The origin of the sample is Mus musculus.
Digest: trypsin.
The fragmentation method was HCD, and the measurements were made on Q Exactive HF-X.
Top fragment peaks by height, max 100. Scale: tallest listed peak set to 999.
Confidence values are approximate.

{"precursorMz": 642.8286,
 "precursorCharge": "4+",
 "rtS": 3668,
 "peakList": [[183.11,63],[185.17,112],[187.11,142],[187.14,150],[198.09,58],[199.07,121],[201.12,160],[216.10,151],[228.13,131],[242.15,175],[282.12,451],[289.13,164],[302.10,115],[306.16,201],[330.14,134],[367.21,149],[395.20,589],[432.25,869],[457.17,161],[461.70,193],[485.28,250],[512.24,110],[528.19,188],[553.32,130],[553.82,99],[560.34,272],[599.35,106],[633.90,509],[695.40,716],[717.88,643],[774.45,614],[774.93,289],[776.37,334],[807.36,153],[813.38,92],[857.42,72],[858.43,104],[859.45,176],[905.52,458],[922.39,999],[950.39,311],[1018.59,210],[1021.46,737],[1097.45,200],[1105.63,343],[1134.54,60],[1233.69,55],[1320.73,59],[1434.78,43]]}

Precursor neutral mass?
(m/z − 1.00728) × 4 = 2567.285 Da.

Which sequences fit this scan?
1. GSHLPEADDVINSQSLMTLKPTSK: 0.99

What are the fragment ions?
y4 (432.25), y5 +K (560.34), y8 +MTL (905.52), y9 +L (1018.59), y10 +S (1105.63), y10^2+ (553.32), y11 +Q (1233.69), y12 +S (1320.73), y13 +N (1434.78), y13^2+ (717.88), b3 +GSH (282.12), b4 +L (395.20), b8 (807.36), b9 +D (922.39), b9^2+ (461.70), b10 +V (1021.46), b11 +I (1134.54), a4 (367.21), int. SL-H2O (183.11), int. SQ-H2O (198.09), int. SL (201.12), int. SQ (216.10), int. IN (228.13), int. ADD (302.10), int. PEADD (528.19)